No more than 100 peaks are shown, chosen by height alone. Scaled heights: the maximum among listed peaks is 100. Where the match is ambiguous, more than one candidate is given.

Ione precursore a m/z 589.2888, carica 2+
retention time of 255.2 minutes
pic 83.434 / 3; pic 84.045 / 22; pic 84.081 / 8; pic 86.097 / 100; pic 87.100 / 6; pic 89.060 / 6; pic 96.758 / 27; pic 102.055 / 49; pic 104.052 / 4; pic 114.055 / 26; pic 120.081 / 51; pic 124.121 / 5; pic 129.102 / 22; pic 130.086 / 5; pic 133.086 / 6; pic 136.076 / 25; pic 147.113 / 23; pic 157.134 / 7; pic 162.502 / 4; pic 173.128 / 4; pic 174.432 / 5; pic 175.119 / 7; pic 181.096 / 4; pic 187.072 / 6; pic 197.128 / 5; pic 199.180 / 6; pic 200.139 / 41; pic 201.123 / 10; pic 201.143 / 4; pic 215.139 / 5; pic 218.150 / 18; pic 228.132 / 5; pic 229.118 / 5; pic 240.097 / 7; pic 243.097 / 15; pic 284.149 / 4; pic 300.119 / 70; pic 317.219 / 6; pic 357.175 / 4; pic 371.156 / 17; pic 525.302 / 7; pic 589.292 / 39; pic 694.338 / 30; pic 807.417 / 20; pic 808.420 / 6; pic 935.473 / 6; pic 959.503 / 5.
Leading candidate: [Acetyl]-AEGAIDDFVAK
Reliability: very high
PTMs: acetylation on the N-terminus
Precursor error: -2.7 ppm
Matched peaks: y1 at 147.11; y2 at 218.15; y3 at 317.22; y6 at 694.34; y7 at 807.42; y9 at 935.47; b1 at 114.06; b2 at 243.10; b3 at 300.12; b4 at 371.16; y1-H2O at 129.10; y1-NH3 at 130.09; y2-H2O at 200.14; y2-NH3 at 201.12; precursor++ at 589.29; int EG at 187.07; int ID at 229.12; int GAID at 357.18; E-H2O immonium at 84.05; K-NH3 immonium at 84.08; L/I immonium at 86.10; E immonium at 102.06; F immonium at 120.08; L/I immonium iso1 at 87.10; y2-H2O iso1 at 201.14; y7 iso1 at 808.42

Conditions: Sample source (organism): Trichoplax sp. H2. Digestion of the proteins employed trypsin. Data were collected with HCD fragmentation on Q Exactive.